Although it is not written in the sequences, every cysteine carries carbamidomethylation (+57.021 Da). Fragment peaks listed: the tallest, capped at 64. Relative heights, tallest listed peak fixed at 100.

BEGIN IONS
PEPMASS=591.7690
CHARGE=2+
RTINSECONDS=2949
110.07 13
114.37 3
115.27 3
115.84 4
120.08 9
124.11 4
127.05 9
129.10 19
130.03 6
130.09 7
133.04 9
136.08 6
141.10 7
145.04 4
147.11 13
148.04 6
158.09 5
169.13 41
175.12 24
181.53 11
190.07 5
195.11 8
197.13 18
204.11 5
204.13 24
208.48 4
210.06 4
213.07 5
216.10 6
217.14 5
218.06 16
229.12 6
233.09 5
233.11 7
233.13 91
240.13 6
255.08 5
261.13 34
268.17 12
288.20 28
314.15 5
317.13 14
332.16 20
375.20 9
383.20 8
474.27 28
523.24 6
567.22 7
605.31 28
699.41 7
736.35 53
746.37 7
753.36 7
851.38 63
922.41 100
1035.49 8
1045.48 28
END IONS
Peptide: M(+15.99)LADMMGQ(+0.98)LR, confident, 98%
Molecular formula: C47H83N13O16S3
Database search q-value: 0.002
Protein: Tetratricopeptide repeat protein 36 (Ttc36, Q8VBW8)
Taxon: Mus musculus
Measured neutral mass: 1181.523 Da
Matched peaks:
158.09 y1-NH3
175.12 y1
197.13 b2-CH4SO
233.13 a2
261.13 b2
268.17 b3-CH4SO
288.20 y2
314.15 b3-H2O
332.16 b3
383.20 b4-CH4SO
474.27 y4
605.31 y5
736.35 y6
851.38 y7
922.41 y8
1035.49 y9

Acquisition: Sample organism: Mus musculus. The proteins underwent trypsin digestion. Spectra were recorded on LTQ Orbitrap Elite using HCD fragmentation.